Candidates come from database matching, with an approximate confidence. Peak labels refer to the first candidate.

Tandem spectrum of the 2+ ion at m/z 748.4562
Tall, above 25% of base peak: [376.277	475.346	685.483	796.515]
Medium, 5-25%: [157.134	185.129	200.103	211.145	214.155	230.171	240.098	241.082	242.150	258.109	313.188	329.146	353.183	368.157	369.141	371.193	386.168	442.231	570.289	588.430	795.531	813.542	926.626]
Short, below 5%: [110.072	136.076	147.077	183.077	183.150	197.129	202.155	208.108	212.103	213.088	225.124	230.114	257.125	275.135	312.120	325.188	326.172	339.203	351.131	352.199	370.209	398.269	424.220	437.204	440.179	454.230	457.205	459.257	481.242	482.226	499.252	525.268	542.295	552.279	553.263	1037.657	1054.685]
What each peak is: 685.483 [y(4)], 376.277 [y(1)], 796.515 [y(5)-NH3], 475.346 [y(2)], 258.109 [internal QE], 230.171 [tag ion], 313.188 [b(3)], 200.103 [internal AQ], 813.542 [y(5)], 588.430 [y(3)], 386.168 [internal QEQ], 240.098 [internal QE-H2O], 185.129 [b(2)], 442.231 [b(4)], 353.183 [internal EQI-H2O], 242.150 [internal QI], 926.626 [y(6)], 368.157 [internal QEQ-H2O], 570.289 [b(5)], 157.134 [a(2)], 329.146 [internal AQE], 214.155 [internal QI-CO], 211.145 [internal PL], 371.193 [internal EQI], 183.150 [internal PL-CO], 457.205 [internal AQEQ], 230.114 [internal QE-CO], 339.203 [internal IQP], 370.209 [internal QIQ], 1054.685 [y(7)], 424.220 [b(4)-H2O], 553.263 [b(5)-NH3], 499.252 [internal QEQI], 1037.657 [y(7)-NH3], 542.295 [a(5)], 552.279 [b(5)-H2O]
Peptide matches:
1. LAQEQIQPLVK(tmt)	99%
PTMs: a TMT 6/10/11-plex tag on K11 | Molecular formula: C65[13C]4H119N16[15N]O19 | Monoisotopic mass: 1494.8973 Da | Mass error: +0.4 ppm | Matched intensity: 81% | Backbone bonds with an ion: 9 of 10 | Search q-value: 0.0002 | Neutral mass: 1494.898 Da | Residues the ladder does not order: L1-A2

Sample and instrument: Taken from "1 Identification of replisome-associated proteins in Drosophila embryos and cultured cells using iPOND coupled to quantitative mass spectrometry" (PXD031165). Organism(s): Drosophila melanogaster. Experimental condition: extract: iPOND streptavidin pull-down of EdU-labelled nascent chromatin; multiplexed conditions: EdU pulse and thymidine chase replicates. The proteins were cleaved with trypsin. The fragmentation method was HCD.